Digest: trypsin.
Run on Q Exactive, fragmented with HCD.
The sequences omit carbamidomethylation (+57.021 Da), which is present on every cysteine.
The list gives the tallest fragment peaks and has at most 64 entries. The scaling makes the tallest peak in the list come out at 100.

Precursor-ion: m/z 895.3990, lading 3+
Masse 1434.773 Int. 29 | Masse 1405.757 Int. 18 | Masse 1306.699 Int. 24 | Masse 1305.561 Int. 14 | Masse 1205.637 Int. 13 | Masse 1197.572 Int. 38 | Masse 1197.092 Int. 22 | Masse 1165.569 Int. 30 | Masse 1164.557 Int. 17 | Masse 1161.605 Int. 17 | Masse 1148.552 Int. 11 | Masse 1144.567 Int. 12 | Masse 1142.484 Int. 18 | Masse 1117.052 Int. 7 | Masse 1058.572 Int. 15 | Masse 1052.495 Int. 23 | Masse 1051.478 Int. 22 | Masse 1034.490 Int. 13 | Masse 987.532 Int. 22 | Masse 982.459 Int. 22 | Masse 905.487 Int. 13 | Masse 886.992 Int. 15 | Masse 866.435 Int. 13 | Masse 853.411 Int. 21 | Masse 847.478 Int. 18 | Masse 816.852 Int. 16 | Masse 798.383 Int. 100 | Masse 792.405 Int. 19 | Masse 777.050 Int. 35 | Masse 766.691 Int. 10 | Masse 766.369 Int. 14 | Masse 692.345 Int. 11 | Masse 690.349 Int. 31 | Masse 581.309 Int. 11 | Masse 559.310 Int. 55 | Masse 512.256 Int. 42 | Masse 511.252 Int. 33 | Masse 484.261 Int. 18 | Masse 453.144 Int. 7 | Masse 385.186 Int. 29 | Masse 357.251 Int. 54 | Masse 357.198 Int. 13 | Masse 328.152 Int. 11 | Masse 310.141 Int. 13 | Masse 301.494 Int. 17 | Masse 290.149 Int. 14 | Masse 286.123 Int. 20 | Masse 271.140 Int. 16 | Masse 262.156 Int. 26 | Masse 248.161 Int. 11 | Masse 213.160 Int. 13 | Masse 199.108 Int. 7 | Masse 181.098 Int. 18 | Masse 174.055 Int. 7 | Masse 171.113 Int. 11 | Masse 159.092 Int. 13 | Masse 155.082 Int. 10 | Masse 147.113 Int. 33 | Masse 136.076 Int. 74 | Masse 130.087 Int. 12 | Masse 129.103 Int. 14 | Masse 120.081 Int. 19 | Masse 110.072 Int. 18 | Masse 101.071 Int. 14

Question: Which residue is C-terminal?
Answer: Lysine, K.

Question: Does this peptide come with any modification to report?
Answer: No, none to report.

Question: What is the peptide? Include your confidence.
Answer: VLYCGVCSLPTEYCEYMPDVTK [0.99]

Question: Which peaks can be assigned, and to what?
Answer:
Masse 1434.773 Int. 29 [?] | Masse 1405.757 Int. 18 [?] | Masse 1306.699 Int. 24 [?] | Masse 1305.561 Int. 14 [y10] | Masse 1205.637 Int. 13 [?] | Masse 1197.572 Int. 38 [?] | Masse 1197.092 Int. 22 [?] | Masse 1165.569 Int. 30 [?] | Masse 1164.557 Int. 17 [?] | Masse 1161.605 Int. 17 [?] | Masse 1148.552 Int. 11 [?] | Masse 1144.567 Int. 12 [?] | Masse 1142.484 Int. 18 [y9] | Masse 1117.052 Int. 7 [?] | Masse 1058.572 Int. 15 [?] | Masse 1052.495 Int. 23 [b9] | Masse 1051.478 Int. 22 [?] | Masse 1034.490 Int. 13 [b9-H2O] | Masse 987.532 Int. 22 [?] | Masse 982.459 Int. 22 [y8] | Masse 905.487 Int. 13 [?] | Masse 886.992 Int. 15 [?] | Masse 866.435 Int. 13 [?] | Masse 853.411 Int. 21 [y7] | Masse 847.478 Int. 18 [?] | Masse 816.852 Int. 16 [y13++] | Masse 798.383 Int. 100 [?] | Masse 792.405 Int. 19 [?] | Masse 777.050 Int. 35 [?] | Masse 766.691 Int. 10 [?] | Masse 766.369 Int. 14 [?] | Masse 692.345 Int. 11 [b6] | Masse 690.349 Int. 31 [y6] | Masse 581.309 Int. 11 [?] | Masse 559.310 Int. 55 [y5] | Masse 512.256 Int. 42 [?] | Masse 511.252 Int. 33 [?] | Masse 484.261 Int. 18 [?] | Masse 453.144 Int. 7 [int. EYC] | Masse 385.186 Int. 29 [?] | Masse 357.251 Int. 54 [?] | Masse 357.198 Int. 13 [?] | Masse 328.152 Int. 11 [int. PTE] | Masse 310.141 Int. 13 [int. PTE-H2O] | Masse 301.494 Int. 17 [?] | Masse 290.149 Int. 14 [?] | Masse 286.123 Int. 20 [?] | Masse 271.140 Int. 16 [?] | Masse 262.156 Int. 26 [?] | Masse 248.161 Int. 11 [y2] | Masse 213.160 Int. 13 [b2] | Masse 199.108 Int. 7 [?] | Masse 181.098 Int. 18 [?] | Masse 174.055 Int. 7 [?] | Masse 171.113 Int. 11 [?] | Masse 159.092 Int. 13 [?] | Masse 155.082 Int. 10 [?] | Masse 147.113 Int. 33 [y1] | Masse 136.076 Int. 74 [imm(Y)] | Masse 130.087 Int. 12 [y1-NH3] | Masse 129.103 Int. 14 [y1-H2O] | Masse 120.081 Int. 19 [?] | Masse 110.072 Int. 18 [?] | Masse 101.071 Int. 14 [?]

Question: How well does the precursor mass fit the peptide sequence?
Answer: The calculated m/z comes out at 895.3965, for an error of +2.7 ppm.

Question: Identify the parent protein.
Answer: Density-regulated protein (DENR, Q5ZJ39, Gallus gallus), residues 31 to 52.

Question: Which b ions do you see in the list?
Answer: b2, b6 and b9.